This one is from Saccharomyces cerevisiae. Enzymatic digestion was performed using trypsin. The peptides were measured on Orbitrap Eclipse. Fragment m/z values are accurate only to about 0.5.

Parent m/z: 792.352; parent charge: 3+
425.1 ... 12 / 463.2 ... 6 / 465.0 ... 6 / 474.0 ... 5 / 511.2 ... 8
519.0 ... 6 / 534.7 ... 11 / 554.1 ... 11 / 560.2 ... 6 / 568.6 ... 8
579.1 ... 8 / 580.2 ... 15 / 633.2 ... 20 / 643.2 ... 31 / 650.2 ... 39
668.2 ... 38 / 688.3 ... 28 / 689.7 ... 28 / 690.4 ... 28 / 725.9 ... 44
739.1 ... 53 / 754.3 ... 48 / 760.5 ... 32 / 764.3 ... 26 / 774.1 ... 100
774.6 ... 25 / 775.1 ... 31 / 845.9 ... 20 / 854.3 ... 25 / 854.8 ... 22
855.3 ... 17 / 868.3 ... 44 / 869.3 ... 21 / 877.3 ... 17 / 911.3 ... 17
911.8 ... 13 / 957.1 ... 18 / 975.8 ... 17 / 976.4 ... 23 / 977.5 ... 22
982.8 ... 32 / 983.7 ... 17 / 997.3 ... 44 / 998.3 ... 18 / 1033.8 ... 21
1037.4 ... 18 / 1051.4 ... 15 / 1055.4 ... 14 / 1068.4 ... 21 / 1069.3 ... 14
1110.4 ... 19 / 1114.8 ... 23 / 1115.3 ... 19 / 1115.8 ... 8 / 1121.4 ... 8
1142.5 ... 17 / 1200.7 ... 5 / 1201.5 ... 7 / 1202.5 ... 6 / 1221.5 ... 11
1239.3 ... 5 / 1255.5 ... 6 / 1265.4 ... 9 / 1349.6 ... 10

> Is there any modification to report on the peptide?
No.

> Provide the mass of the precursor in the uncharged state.
From (m/z − 1.00728) × 3 we get 2374.034 Da.

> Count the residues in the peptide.
It has 20 residues.

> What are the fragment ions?
425.1 (y3) | 554.1 (y4) | 668.2 (y5) | 739.1 (y6) | 868.3 (y7) | 997.3 (y8) | 1110.4 (y9) | 1239.3 (y10) | 650.2 (b6) | 568.6 (b10²⁺) | 1265.4 (b11) | 689.7 (b12²⁺) | 754.3 (b13²⁺) | 975.8 (b17²⁺) | 1114.8 (b19²⁺) | 633.2 (b11²⁺ or b6-NH3) | 854.3 (b15²⁺ or y14-H2O²⁺) | 1033.8 (y17²⁺ or b18²⁺) | 869.3 (y7 13C) | 998.3 (y8 13C)

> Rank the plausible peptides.
GHNDLIGNWEEIEEANEDYK - 99%